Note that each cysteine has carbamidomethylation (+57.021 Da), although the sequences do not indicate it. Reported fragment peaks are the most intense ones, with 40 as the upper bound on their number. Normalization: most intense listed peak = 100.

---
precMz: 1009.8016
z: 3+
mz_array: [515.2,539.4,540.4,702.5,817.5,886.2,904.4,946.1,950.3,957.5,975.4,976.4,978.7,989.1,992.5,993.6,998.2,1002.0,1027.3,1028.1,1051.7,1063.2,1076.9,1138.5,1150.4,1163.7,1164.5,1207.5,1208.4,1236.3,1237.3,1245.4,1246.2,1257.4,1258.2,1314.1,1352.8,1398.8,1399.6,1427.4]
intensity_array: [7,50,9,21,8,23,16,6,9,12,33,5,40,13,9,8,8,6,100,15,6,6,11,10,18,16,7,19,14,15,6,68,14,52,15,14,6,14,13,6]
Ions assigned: 539.4 -> y5; 702.5 -> y6; 817.5 -> y7; 904.4 -> y8; 1138.5 -> y10; 886.2 -> y15^2; 950.3 -> y16^2; 978.7 -> y17^2; 1027.3 -> y18^2; 1076.9 -> y19^2; 1150.4 -> y20^2; 1207.5 -> y21^2; 1257.4 -> y22^2; 1314.1 -> y23^2; 515.2 -> b6; 975.4 -> b10; 989.1 -> b19^2; 1163.7 -> b22^2; 1245.4 -> b23^2; 1398.8 -> b26^2; 1427.4 -> b27^2; 957.5 -> b10-H2O; 540.4 -> y5+i; 976.4 -> b10+i
First choice: SGDAAIVDM[Oxidation]VPGKPM[Oxidation]CVESFSDYPPLGR [0.70]; SGDAAIVDM[Oxidation]VPGKP[Oxidation]MCVESFSDYPPLGR [0.25]

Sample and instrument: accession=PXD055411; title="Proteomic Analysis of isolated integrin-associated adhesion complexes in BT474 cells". This one is from Homo sapiens. Experimental condition: strain: BT474; material: isolated integrin-associated adhesion complexes. Instrument = LTQ FT. MS2 resolution: low (0.5 m/z tolerance).